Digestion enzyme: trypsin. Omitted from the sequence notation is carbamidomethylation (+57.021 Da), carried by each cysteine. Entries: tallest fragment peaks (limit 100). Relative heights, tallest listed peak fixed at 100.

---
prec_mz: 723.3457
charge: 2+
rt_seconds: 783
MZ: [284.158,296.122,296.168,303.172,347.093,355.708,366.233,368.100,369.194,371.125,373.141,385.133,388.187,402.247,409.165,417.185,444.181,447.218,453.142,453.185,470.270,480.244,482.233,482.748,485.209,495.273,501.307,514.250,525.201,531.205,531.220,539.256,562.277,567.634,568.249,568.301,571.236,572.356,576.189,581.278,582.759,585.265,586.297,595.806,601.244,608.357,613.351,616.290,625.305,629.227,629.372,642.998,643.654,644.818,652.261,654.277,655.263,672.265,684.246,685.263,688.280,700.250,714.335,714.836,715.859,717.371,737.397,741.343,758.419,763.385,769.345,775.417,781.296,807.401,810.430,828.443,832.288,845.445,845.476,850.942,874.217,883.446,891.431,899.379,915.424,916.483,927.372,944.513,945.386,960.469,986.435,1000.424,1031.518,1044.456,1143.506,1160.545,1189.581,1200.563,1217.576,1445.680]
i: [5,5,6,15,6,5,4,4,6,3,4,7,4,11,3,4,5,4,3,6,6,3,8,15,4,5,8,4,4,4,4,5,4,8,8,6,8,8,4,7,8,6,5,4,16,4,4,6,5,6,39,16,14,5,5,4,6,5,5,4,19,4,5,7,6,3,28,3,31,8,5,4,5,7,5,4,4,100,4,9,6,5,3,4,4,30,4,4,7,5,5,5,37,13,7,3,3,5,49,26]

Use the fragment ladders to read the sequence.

With a charge of 2+, the precursor at m/z 723.3457 amounts to 1444.677 Da as a neutral molecule.

y-ion series, C-terminus onward, starting at 19.018 (water plus a proton):
y2 303.172: +284.154 = a gap that fits Q + R (order open)
y3 402.247: +99.075 = V
y4 501.307: +99.060 = V
y5 572.356: +71.049 = A
y6 629.372: +57.016 = G
y7 758.419: +129.047 = E
y8 845.445: +87.026 = S
y9 916.483: +71.038 = A
y10 1031.518: +115.035 = D
y11 1160.545: +129.027 = E
y12 1217.576: +57.031 = G
The last y ion falls 228.11 short of MH+, which corresponds to a gap that fits D + L/I, or E + V, or M + P (order open)

b ladder, starting at 1.007 for a proton, read from the N-terminus:
b? 601.244: +600.237 = unidentified residues
b? 688.280: +87.036 = S
b? 945.386: +257.106 = a gap that fits A + W, or E + Q (order open)
b? 1044.456: +99.070 = V
b? 1143.506: +99.050 = V
Gap from the last b ion to MH+ - H2O: 284.17 = a gap that fits Q + R (order open)

That gives [228.11]GEDASEGAVV[284.154]; these steps do not settle the rest.

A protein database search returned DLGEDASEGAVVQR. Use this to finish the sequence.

DL accounts for the 228.11 gap (calc. 228.111).
QR accounts for the 284.154 gap (calc. 284.160).
Total: 1444.679 Da calculated, 1444.677 Da from the precursor.

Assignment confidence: 0.99
Annotated peaks: y2+ (303.17) | y3+ (402.25) | y4+ (501.31) | y5+ (572.36) | y6+ (629.37) | y7+ (758.42) | y8+ (845.45) | y9+ (916.48) | y10+ (1031.52) | y11+ (1160.55) | y12+ (1217.58) | b6+ (601.24) | b7+ (688.28) | b10+ (945.39) | b11+ (1044.46) | b12+ (1143.51) | y12-NH3+ (1200.56) | b10-H2O+ (927.37) | parent-H2O++ (714.34) | parent-NH3++ (714.84) | parent+ (1445.68)